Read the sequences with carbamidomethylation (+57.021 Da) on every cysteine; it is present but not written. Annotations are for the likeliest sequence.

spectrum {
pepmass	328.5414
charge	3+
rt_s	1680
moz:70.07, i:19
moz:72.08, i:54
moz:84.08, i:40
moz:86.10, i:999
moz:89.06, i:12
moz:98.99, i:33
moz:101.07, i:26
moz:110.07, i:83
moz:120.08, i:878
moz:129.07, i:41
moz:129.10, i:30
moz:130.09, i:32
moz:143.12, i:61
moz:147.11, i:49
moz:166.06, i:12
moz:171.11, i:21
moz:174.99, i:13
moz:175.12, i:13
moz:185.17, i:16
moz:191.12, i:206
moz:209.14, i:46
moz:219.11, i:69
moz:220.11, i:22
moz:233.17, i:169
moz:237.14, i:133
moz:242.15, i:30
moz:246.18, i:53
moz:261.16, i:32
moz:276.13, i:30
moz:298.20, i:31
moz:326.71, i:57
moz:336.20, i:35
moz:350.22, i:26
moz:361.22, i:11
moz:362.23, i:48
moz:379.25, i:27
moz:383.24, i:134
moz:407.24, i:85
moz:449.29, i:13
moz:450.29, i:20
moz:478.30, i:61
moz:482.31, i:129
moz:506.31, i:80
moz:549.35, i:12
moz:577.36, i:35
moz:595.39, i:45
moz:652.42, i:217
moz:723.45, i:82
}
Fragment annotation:
y1 +K: 147.11
y2 +V: 246.18
y3 +H: 383.24
y4 +V: 482.31
y5 +L: 595.39
y5^2: 298.20
y6 +G: 652.42
y6^2: 326.71
y7 +A: 723.45
y7^2: 362.23
b2 +LF: 261.16
y1-H2O: 129.10
y1-NH3: 130.09
a2: 233.17
internal-AG-CO: 101.07
internal-AG: 129.07
internal-GL-CO: 143.12
internal-GL: 171.11
internal-FA-CO: 191.12
internal-VH-CO: 209.14
internal-FA: 219.11
internal-VH: 237.14
internal-AGL: 242.15
internal-FAG: 276.13
internal-VHV: 336.20
internal-LVH: 350.22
internal-GLVH: 407.24
internal-LVHV: 449.29
immonium V: 72.08
immonium K-NH3: 84.08
immonium L/I: 86.10
immonium H: 110.07
immonium F: 120.08
Proposed peptides:
1) LFAGLVHVK 99%
PTMs: none
Elemental formula: C48H78N12O10
Error: +6.1 ppm
Intensity explained: 91%
Source protein: Lambda-crystallin homolog (CRYL1, Q9Y2S2)
Position in protein: 131-139
Measured neutral mass: 982.602 Da
Order not fixed by the main ion series: L1-F2

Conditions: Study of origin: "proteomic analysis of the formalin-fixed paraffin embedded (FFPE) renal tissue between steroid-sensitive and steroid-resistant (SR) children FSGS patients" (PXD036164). The biological source of the sample is Homo sapiens. Conditions of this sample: material: kidney biopsy, formalin-fixed paraffin-embedded; clinical group: focal segmental glomerulosclerosis (children). The digestion used trypsin. These are HCD spectra acquired on Q Exactive HF.